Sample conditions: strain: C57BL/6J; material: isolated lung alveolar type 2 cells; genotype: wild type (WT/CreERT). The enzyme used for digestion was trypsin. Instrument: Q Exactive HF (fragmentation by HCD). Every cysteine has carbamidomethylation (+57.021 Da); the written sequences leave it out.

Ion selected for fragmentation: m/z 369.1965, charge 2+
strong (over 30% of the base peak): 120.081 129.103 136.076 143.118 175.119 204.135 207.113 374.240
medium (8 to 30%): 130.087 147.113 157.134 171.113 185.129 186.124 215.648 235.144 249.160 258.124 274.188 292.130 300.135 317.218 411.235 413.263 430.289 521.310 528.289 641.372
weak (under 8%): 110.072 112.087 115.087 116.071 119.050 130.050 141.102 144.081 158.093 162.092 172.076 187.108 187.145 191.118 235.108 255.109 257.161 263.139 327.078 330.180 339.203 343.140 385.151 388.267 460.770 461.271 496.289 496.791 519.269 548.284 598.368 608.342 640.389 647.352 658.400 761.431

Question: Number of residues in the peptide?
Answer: 7 residues.

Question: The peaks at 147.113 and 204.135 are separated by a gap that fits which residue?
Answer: The two peaks differ by 57.022; this matches glycine (G), residue mass 57.021.

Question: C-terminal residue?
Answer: K (lysine).

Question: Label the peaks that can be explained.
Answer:
120.08  F immonium
204.14  y2
374.24  y4
129.10  y1-18
186.12  y2-18
130.09  y1-17
147.11  y1
292.13  internal SFG
521.31  y5
317.22  y3
130.05  b1
608.34  y6
187.11  y2-17

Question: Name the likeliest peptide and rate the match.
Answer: (ac)-SSFGIGK, probability 99%

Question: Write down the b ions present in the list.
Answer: b1.

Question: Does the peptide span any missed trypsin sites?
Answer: The peptide contains none.

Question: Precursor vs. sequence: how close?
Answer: Error in ppm: +3.9 (calculated m/z 369.1951).

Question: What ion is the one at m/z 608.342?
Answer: m/z: 608.342 | Ion: y6 | Description: the last 6 residues (SFGIGK), charge 1+